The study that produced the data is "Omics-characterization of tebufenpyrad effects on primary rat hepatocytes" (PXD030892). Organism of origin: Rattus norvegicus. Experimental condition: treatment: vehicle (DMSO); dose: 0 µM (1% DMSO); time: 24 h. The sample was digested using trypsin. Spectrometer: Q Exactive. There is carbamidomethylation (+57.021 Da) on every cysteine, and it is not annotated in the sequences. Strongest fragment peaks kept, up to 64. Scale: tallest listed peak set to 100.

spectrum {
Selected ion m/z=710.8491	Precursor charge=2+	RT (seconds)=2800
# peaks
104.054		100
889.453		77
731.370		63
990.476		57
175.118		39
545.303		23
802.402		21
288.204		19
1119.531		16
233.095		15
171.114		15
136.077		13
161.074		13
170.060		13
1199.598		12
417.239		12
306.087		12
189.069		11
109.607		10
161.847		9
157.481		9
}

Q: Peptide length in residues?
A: It contains 12 residues.

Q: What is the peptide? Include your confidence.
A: LGMETSAWQEIR (high)

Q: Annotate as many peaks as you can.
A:
y1	175.118
y2	288.204
y3	417.239
y4	545.303
y5	731.370
y7	889.453
y9	1119.531
b2	171.114
GM-CO internal	161.074
GM internal	189.069
immonium M	104.054

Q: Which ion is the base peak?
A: m/z 104.054 represents immonium M, namely the immonium ion of methionine.

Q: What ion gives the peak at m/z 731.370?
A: The peak at m/z 731.370 belongs to y5, i.e. the last 5 residues (WQEIR), charge 1+.